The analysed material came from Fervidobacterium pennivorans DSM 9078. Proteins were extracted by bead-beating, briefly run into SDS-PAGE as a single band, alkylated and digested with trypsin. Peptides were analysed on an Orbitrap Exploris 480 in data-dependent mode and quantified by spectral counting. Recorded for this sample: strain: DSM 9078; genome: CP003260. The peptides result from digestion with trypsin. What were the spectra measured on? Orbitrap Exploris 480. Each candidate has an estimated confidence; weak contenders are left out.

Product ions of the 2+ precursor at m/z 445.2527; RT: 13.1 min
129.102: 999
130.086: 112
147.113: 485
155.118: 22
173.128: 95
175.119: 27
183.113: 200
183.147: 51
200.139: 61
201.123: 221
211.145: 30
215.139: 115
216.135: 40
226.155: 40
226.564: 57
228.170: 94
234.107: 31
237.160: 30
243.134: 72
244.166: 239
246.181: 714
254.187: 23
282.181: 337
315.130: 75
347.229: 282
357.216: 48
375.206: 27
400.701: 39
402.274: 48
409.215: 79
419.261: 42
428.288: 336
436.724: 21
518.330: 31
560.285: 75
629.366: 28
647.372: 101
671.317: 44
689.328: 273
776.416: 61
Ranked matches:
* LEEVSKGK: 0.99
PTMs: none; Chemical formula: C38H68N10O14; Monoisotopic mass: 888.4916 Da; Precursor error: -0.9 ppm; Matched intensity: 36%; Cleavages seen: 5 of 7; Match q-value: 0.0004; Neutral mass: 888.491 Da; Order not fixed by the main ion series: S5-G7
Fragment annotation:
129.102: 999 = y1-H2O
130.086: 112 = y1-NH3
147.113: 485 = y1
155.118: 22 = ?
173.128: 95 = ?
175.119: 27 = ?
183.113: 200 = ?
183.147: 51 = ?
200.139: 61 = ?
201.123: 221 = ?
211.145: 30 = ?
215.139: 115 = a2
216.135: 40 = ?
226.155: 40 = ?
226.564: 57 = ?
228.170: 94 = ?
234.107: 31 = ?
237.160: 30 = ?
243.134: 72 = b2
244.166: 239 = ?
246.181: 714 = ?
254.187: 23 = ?
282.181: 337 = ?
315.130: 75 = ?
347.229: 282 = ?
357.216: 48 = ?
375.206: 27 = ?
400.701: 39 = ?
402.274: 48 = ?
409.215: 79 = ?
419.261: 42 = y4
428.288: 336 = ?
436.724: 21 = ?
518.330: 31 = y5
560.285: 75 = ?
629.366: 28 = y6-H2O
647.372: 101 = y6
671.317: 44 = ?
689.328: 273 = ?
776.416: 61 = y7